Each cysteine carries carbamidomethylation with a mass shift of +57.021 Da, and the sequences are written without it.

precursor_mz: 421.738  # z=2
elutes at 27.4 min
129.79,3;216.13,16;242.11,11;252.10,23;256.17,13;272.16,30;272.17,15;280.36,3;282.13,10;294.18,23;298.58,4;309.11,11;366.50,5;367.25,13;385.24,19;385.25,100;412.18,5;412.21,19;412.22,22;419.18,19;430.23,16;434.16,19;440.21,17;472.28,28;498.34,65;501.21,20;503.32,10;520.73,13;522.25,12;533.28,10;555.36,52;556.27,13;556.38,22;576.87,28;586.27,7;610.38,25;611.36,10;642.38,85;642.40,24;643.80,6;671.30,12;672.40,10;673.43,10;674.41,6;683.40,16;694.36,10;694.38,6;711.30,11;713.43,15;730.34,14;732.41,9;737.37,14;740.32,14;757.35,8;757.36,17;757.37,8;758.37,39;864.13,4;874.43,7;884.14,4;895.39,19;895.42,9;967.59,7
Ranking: {"EASGIIPR": "very strong, 99%"}
Modified residues: none; Molecular formula: C36H63N11O12; Calculated mass: 841.4658 Da; Backbone bonds with an ion: 6 of 7; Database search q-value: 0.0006; Protein's organism: Candidatus Lokiarchaeum; Order not fixed by the main ion series: P7-R8
Peak annotations:
385.25: y3
498.34: y4
555.36: y5
642.40: y6
440.21: b5-H2O
272.17: y2
713.43: y7
367.25: y3-H2O

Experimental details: The specimen is from Candidatus Lokiarchaeum ossiferum. Conditions of this sample: material: formaldehyde-crosslinked cell lysate; treatment: anti-Lokiactin antibody pull-down; extract: immunoprecipitation, on-bead digest. Proteolysis: trypsin. MS instrument: timsTOF HT.